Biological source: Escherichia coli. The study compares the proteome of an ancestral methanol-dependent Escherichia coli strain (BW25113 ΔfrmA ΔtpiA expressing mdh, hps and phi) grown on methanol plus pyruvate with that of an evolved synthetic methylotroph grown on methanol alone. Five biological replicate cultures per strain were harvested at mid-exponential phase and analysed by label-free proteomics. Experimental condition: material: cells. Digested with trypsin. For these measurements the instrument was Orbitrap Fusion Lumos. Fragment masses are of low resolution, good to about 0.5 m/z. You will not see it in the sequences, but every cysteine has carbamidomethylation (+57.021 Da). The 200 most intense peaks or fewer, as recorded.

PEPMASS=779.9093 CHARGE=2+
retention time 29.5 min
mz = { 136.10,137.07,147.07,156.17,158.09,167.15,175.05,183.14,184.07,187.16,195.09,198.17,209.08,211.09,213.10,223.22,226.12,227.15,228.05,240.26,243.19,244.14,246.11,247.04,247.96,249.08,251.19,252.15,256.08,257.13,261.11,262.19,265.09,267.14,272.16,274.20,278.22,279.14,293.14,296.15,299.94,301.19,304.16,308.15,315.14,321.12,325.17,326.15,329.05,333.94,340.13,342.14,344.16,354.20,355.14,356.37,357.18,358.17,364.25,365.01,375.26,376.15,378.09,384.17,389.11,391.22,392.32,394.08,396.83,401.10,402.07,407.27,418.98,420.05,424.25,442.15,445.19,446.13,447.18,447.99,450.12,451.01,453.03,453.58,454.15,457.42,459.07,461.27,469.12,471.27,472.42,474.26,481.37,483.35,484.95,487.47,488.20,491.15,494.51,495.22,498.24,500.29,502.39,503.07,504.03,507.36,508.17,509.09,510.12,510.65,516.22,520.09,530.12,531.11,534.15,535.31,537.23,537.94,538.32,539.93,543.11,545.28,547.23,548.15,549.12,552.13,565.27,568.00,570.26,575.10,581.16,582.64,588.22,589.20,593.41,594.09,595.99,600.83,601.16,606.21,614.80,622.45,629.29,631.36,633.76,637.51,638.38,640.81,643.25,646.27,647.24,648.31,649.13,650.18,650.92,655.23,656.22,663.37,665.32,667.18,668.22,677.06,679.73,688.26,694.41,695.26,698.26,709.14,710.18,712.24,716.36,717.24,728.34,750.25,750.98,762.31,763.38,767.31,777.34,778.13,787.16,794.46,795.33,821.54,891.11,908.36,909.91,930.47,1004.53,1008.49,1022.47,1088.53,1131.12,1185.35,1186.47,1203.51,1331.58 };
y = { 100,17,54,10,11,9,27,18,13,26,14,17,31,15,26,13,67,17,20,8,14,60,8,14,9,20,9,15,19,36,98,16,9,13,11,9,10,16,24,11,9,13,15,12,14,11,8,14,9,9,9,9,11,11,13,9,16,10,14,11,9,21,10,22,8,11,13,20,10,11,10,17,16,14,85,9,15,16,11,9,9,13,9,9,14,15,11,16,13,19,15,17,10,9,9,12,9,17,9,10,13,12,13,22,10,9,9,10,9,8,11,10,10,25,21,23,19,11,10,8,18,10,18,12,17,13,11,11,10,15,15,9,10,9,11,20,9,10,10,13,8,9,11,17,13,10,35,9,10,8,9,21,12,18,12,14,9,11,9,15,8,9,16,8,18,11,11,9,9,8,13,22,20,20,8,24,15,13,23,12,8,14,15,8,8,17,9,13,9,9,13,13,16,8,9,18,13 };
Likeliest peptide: VKKDGTYETIYNK (prob. 0.99)
PTMs: none; Formula: C70H111N17O23; Precursor mass error: +0.1 ppm; Matched intensity: 20%; Backbone bonds with an ion: 10 of 12; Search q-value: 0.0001; Residues whose order the peaks leave open: V1-K2, G5-T6
Ions assigned:
y1: 147.07
y2: 261.11
y3: 424.25
y4: 537.23
y5: 638.38
y6: 767.31
y7: 930.47
y9: 1088.53
y10: 1203.51
y11: 1331.58
b2: 228.05
b4: 471.27
b6: 629.29
b9: 1022.47
y2-NH3: 244.14
b2-NH3: 211.09
b9-H2O: 1004.53
imm(Y): 136.10